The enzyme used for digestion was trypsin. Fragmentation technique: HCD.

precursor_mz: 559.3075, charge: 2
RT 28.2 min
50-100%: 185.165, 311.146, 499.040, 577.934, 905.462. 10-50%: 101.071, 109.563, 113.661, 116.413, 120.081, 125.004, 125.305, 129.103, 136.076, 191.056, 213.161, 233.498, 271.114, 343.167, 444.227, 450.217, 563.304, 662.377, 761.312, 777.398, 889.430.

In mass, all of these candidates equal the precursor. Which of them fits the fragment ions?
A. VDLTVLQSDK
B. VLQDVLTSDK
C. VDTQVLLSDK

Select B (VLQDVLTSDK).

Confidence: 0.99
Explained peaks:
101.071,imm. Q
129.103,y1-H2O
185.165,a2
213.161,b2
444.227,y8-H2O++
450.217,y4
563.304,y5
662.377,y6
777.398,y7
905.462,y8